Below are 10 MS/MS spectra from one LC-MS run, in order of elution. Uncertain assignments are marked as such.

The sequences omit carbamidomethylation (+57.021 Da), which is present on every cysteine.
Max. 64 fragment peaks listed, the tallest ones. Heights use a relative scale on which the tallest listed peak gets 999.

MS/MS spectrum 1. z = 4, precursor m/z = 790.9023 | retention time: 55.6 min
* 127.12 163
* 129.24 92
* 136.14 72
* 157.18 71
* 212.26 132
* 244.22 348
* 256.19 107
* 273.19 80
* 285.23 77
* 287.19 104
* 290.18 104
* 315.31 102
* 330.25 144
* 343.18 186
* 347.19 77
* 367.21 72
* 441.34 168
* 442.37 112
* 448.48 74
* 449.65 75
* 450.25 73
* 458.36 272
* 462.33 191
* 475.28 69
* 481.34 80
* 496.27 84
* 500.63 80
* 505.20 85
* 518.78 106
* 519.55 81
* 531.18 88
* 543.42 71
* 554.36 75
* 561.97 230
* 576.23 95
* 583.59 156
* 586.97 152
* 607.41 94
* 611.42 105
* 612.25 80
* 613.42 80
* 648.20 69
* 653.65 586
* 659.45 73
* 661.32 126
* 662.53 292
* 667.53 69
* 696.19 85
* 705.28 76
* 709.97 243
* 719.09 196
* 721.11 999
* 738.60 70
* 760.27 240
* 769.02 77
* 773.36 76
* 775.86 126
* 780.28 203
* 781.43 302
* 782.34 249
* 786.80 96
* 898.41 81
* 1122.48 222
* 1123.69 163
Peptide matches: {"ALSDHHVYLEGTLLK[Carbamyl]PNMVTPGHACTQK": "fairly confident"}
What each peak is: {"y5": 607.41, "y8": 898.41, "y8^2": 449.65, "y13^2": 721.11, "b6": 661.32, "b7": 760.27, "b8^2": 462.33, "b9^2": 518.78, "b10^2": 583.59, "b12^2": 662.53, "b13^2": 719.09, "b14^2": 775.86, "a2": 157.18, "a3": 244.22, "a5": 496.27, "imm(Y)": 136.14}

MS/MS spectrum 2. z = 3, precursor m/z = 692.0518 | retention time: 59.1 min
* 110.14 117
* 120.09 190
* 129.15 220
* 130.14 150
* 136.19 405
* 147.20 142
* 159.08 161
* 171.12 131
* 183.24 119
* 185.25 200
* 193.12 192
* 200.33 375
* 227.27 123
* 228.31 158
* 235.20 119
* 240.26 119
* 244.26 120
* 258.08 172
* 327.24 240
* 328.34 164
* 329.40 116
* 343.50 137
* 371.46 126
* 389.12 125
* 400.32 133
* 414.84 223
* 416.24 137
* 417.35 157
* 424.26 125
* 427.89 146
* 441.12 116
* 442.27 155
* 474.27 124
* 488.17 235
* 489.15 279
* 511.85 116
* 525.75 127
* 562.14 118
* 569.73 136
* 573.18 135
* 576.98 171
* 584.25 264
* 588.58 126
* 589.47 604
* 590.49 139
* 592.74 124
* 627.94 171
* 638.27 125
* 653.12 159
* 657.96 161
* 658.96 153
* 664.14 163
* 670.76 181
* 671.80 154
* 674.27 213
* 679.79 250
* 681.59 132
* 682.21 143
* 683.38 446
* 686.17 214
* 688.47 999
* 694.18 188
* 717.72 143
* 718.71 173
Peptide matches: {"EKYPSLQVIGGNVVTAAQAK via the M+1 peak": "doubtful"}
What each peak is: {"y1": 147.20, "y4": 417.35, "y5": 488.17, "y6": 589.47, "y7": 688.47, "b2": 258.08, "y2-18": 200.33, "imm(Y)": 136.19, "y6 13C": 590.49}

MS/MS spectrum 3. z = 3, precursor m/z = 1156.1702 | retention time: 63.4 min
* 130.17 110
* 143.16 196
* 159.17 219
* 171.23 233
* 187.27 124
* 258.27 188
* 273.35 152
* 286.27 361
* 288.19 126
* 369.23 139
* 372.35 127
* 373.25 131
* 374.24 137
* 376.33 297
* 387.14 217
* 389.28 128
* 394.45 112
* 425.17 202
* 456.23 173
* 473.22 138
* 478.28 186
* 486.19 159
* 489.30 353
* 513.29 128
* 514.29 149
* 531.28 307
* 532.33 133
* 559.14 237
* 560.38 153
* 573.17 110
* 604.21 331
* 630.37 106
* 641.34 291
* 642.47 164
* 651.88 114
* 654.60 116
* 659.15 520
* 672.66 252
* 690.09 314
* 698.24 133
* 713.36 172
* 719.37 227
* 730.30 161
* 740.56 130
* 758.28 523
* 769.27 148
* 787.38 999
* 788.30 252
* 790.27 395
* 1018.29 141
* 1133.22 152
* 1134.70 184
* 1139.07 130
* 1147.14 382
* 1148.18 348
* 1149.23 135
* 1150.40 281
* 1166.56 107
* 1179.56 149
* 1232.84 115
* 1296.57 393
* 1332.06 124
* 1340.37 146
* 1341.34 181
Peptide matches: {"AVSDWIDEQEKGNSELSEAENMDTPPDDESK via the M+1 peak": "fairly confident"}
What each peak is: {"y4": 478.28, "y6": 690.09, "y10": 1134.70, "y21^2": 1147.14, "b2": 171.23, "b3": 258.27, "b4": 373.25, "b5": 559.14, "b21^2": 1166.56, "a2": 143.16, "a5": 531.28, "y7^2 or b7^2": 394.45, "y7-18 or b7-18": 769.27, "y7 or b7": 787.38, "y24^2 or b24^2": 1340.37, "imm(W)": 159.17}

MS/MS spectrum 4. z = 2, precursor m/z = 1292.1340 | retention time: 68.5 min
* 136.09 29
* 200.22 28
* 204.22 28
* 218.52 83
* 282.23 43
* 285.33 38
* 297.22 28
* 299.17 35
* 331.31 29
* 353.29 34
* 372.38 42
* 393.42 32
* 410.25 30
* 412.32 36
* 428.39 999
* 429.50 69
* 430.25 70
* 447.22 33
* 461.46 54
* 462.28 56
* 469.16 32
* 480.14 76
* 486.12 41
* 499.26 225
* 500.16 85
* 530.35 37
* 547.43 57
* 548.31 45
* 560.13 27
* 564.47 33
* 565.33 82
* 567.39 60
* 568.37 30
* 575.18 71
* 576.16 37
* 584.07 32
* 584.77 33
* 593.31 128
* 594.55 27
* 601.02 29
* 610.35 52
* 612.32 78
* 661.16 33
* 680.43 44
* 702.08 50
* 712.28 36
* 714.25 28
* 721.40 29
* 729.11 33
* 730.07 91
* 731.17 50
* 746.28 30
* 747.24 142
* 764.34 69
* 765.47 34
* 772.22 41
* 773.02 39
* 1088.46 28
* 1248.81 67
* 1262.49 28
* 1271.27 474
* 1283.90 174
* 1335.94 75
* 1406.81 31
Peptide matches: {"YDNSLK[Carbamyl]IVSNASCTTNCLAPLAK": "fairly confident"}
What each peak is: {"y2": 218.52, "y3": 331.31, "y4": 428.39, "y5": 499.26, "y6": 612.32, "y13": 1406.81, "b3": 393.42, "b4": 480.14, "b5": 593.31, "b6": 764.34, "y2-18": 200.22, "b4-18": 462.28, "b6-17": 747.24, "a5": 565.33, "y4 13C": 429.50, "y5 13C": 500.16, "b6 13C": 765.47}

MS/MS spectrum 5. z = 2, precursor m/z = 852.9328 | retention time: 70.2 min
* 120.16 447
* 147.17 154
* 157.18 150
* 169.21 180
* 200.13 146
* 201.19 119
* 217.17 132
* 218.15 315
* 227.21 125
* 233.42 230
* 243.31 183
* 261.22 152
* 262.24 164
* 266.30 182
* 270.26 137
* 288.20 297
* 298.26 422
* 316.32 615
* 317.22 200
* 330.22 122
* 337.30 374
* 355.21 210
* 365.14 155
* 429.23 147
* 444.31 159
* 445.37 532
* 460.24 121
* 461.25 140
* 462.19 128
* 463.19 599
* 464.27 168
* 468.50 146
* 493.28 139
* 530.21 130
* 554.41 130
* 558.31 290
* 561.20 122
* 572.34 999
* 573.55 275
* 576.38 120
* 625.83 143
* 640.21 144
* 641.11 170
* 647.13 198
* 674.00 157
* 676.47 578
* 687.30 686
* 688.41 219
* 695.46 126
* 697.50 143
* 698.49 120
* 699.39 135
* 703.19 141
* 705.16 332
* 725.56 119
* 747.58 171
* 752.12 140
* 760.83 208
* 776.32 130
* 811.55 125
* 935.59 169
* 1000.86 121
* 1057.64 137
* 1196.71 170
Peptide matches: {"EWFLEAAK[Carbamyl]DPSAVAK": "fairly confident"}
What each peak is: {"y1": 147.17, "y2": 218.15, "y3": 317.22, "y6": 572.34, "y7": 687.30, "y13^2": 695.46, "b2": 316.32, "b3": 463.19, "b4": 576.38, "b5": 705.16, "b6": 776.32, "y2-18": 200.13, "b2-18": 298.26, "b4-18": 558.31, "a2": 288.20, "imm(F)": 120.16, "b3 13C": 464.27, "y7 13C": 688.41}

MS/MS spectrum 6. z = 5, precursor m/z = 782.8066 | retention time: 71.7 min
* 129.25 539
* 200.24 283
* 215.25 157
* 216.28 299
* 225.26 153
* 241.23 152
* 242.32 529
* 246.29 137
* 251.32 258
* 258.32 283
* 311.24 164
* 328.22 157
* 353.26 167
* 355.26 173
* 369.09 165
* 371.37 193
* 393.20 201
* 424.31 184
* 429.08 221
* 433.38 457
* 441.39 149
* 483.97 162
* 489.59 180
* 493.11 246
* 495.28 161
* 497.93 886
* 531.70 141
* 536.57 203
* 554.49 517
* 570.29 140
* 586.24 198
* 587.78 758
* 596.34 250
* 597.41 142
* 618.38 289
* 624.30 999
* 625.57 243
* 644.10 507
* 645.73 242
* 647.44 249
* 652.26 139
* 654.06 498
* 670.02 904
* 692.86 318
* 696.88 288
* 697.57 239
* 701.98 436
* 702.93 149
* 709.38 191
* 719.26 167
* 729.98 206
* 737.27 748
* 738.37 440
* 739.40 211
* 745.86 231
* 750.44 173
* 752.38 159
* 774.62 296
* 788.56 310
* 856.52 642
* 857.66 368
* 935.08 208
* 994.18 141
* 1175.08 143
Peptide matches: {"LHDEEIQELQAQIQEQHVQ[Deamidated]IDVDVSKPDLTAALR": "doubtful", "LHDEEIQELQAQIQ[Deamidated]EQHVQIDVDVSKPDLTAALR": "doubtful", "LHDEEIQELQAQIQEQ[Deamidated]HVQIDVDVSKPDLTAALR": "doubtful", "LHDEEIQELQAQ[Deamidated]IQEQHVQIDVDVSKPDLTAALR": "doubtful"}
What each peak is for the leading candidate: {"y8": 856.52, "y9^2": 493.11, "y10^2": 536.57, "y13^2": 692.86, "y14^2": 750.44, "y20^3": 745.86, "y21^3": 788.56, "b2": 251.32, "b4": 495.28, "b5": 624.30, "b6": 737.27, "b7^2": 433.38, "b8^2": 497.93, "b9^2": 554.49, "b10^2": 618.38, "b11^2": 654.06, "b13^2": 774.62, "a5": 596.34, "b6 13C": 738.37, "y8 13C": 857.66}

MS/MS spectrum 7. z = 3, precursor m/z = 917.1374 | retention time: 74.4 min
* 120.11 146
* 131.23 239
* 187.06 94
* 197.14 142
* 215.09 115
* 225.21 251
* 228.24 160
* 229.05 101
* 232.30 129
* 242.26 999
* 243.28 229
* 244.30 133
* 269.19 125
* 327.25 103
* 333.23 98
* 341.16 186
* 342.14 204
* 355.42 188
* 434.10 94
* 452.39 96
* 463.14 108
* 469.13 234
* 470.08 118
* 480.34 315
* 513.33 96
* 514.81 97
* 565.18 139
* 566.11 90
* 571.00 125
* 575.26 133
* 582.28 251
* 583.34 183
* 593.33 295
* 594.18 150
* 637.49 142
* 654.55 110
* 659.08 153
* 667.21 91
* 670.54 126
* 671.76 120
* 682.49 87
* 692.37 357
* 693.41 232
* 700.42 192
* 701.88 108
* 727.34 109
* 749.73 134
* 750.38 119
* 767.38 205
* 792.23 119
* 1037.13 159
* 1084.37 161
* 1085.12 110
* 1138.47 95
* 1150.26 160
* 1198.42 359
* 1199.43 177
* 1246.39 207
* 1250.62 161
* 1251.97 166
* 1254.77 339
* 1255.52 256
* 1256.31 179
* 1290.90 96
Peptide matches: {"LQLN[Deamidated]IVEMKDENATLDGGDVLFTGR": "tentative", "LQLNIVEMKDENATLDGGDVLFTGR via the M+1 peak": "doubtful", "LQLNIVEMKDEN[Deamidated]ATLDGGDVLFTGR": "doubtful"}
What each peak is for the leading candidate: {"y3": 333.23, "y4": 480.34, "y5": 593.33, "y6": 692.37, "y12": 1250.62, "y22^2": 1198.42, "y23^2": 1254.77, "b2": 242.26, "b6": 682.49, "b13^2": 750.38, "y2-17": 215.09, "a3": 327.25, "y11^2 or y5-18": 575.26, "imm(F)": 120.11, "y5 13C": 594.18}

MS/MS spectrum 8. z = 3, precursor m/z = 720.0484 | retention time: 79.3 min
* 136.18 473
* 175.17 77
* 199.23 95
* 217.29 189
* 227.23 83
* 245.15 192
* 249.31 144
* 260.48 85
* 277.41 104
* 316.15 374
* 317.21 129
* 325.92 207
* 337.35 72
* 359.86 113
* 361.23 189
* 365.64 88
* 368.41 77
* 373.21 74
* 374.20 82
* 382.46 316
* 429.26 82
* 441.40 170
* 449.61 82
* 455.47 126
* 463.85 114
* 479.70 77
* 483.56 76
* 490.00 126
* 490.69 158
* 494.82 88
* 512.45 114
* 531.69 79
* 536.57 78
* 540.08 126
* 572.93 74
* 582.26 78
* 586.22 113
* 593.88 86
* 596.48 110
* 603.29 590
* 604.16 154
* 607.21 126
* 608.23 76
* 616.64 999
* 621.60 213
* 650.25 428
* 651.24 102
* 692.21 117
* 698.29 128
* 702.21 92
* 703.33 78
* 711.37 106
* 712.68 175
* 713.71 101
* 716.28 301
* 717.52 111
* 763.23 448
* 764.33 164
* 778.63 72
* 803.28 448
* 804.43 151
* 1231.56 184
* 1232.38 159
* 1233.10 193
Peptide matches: {"AHQAN[Deamidated]QLYPFAISLIESVR": "doubtful", "AHQANQ[Deamidated]LYPFAISLIESVR": "doubtful", "AHQANQLYPFAISLIESVR via the M+1 peak": "doubtful", "AHQ[Deamidated]ANQLYPFAISLIESVR": "doubtful"}
What each peak is for the leading candidate: {"y1": 175.17, "y3": 361.23, "y4": 490.00, "y5": 603.29, "y6": 716.28, "y7": 803.28, "y11": 1231.56, "y11^2": 616.64, "b3": 337.35, "b7^2": 382.46, "b11^2": 621.60, "b14^2": 778.63, "b10^2 or y5-17": 586.22, "y12^2 or y6-18": 698.29, "imm(Y)": 136.18, "y5 13C": 604.16, "y7 13C": 804.43, "y11 13C": 1232.38}

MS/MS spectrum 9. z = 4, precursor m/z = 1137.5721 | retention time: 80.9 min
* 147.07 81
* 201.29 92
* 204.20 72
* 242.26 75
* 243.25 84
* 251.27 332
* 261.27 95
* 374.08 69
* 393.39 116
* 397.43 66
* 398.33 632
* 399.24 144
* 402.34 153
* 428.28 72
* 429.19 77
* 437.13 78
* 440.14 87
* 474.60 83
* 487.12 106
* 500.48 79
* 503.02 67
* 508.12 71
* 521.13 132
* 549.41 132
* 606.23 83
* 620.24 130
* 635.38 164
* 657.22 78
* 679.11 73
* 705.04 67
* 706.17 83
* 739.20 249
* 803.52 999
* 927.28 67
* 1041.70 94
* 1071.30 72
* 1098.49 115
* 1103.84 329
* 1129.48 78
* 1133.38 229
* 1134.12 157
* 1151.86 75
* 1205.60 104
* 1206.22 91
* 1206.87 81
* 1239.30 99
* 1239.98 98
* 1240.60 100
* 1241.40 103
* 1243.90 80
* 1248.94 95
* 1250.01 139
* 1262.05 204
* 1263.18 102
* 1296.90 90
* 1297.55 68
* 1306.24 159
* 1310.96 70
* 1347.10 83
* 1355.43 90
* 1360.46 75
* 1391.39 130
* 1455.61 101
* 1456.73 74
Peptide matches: {"IHFPLATYAPVISAEK[Carbamyl]AYHEQLSVAEITNACFEPANQM[Oxidation]VK": "tentative"}
What each peak is: {"y1": 147.07, "y3": 393.39, "y4^2": 261.27, "y5": 635.38, "y7": 803.52, "y7^2": 402.34, "b2": 251.27, "b3": 398.33, "b9^2": 508.12, "b11^2": 606.23, "b13^2": 706.17, "b17^2": 927.28, "b21^2": 1205.60, "b24^2": 1355.43, "b26^2": 1455.61, "b30^3": 1103.84, "b23-18^2": 1296.90, "b3 13C": 399.24}

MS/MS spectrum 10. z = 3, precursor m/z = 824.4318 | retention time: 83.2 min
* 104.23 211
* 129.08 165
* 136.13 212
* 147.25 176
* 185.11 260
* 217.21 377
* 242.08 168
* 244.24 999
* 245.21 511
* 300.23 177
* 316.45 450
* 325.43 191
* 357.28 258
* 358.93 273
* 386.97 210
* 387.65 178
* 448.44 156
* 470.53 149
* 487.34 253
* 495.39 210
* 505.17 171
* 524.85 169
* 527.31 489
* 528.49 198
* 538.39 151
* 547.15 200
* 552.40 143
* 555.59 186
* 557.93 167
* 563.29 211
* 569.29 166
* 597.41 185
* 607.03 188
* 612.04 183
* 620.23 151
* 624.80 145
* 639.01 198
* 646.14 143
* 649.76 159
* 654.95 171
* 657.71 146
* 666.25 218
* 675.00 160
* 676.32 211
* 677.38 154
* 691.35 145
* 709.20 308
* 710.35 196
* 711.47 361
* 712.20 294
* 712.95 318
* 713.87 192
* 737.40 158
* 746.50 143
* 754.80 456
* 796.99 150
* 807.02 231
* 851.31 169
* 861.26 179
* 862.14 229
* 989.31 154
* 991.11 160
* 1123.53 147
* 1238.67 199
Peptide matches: {"MLAAPINPSDIN[Deamidated]MIQGNYGLLPK": "tentative", "MLAAPINPSDINMIQGNYGLLPK via the M+1 peak": "doubtful", "MLAAPIN[Deamidated]PSDINMIQGNYGLLPK": "doubtful"}
What each peak is for the leading candidate: {"y1": 147.25, "y2": 244.24, "y3": 357.28, "y4": 470.53, "y5": 527.31, "y9^2": 495.39, "y12^2": 675.00, "b6": 597.41, "b7": 711.47, "b11": 1123.53, "b12": 1238.67, "b15-18^2": 796.99, "a2": 217.21, "imm(Y)": 136.13, "y5 13C": 528.49}

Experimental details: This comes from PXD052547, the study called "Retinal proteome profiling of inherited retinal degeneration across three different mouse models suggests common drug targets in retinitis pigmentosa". In terms of species, the sample is from Mus musculus. Recorded for this sample: material: retina; genotype: RhoP23H/WT heterozygous; health: retinitis pigmentosa model (autosomal dominant). The proteins underwent trypsin digestion. Instrument: Orbitrap Fusion Lumos, HCD. Expect fragment mass errors of up to 0.5 m/z.